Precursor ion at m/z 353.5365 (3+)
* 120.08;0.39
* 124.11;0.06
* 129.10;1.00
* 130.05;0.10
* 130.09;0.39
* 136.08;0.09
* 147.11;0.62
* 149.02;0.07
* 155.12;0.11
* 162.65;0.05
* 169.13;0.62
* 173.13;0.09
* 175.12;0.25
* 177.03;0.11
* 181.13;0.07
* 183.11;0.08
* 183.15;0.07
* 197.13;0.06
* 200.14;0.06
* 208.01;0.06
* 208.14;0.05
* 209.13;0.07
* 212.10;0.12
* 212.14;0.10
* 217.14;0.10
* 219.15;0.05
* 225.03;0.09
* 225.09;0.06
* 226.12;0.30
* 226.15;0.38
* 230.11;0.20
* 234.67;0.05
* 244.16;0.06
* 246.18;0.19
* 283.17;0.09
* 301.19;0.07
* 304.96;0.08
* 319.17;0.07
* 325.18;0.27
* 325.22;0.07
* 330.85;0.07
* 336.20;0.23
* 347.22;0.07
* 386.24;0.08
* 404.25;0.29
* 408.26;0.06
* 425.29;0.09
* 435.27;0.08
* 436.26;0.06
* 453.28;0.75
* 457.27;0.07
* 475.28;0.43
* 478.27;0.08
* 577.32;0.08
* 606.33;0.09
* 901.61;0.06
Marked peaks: y1 +K at 147.11, y2 +V at 246.18, y3 +T at 347.22, y4 +G at 404.25, y5 +A at 475.28, y6 +M at 606.33, b2 +KP at 226.15, b4 +QV at 453.28, y1-18 at 129.10, y1-17 at 130.09, y4-18 at 386.24, y5-18 at 457.27, b2-18 at 208.14, b2-17 at 209.13, b3-18 at 336.20, b4-18 at 435.27, b4-17 at 436.26, b6-18^2+ at 319.17, a4 at 425.29, int AGT-18 at 212.10, int PQ at 226.12, int AGT at 230.11, int PQV at 325.18
Proposed peptide: KPQVMAGTVK 99%
Chemical formula: C46H83N13O13S; Theoretical neutral mass: 1057.5954 Da; Precursor mass error: -7.3 ppm; Explained intensity: 63%; Backbone bonds with an ion: 7 of 9; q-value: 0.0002; Protein: Pescadillo homolog (Pes1, Q9EQ61); Position in protein: 504-513; Residues whose order the peaks leave open: K1-P2, Q3-V4

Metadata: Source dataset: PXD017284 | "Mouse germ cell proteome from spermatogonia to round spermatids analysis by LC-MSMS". The sample derives from Mus musculus. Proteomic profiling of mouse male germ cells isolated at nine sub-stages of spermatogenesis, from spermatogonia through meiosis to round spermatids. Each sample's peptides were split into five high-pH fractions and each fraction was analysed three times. Conditions of this sample: material: male germ cells; fraction: fraction 5. Protease for the digest: trypsin. Precursors were fragmented using HCD; instrument: Q Exactive HF.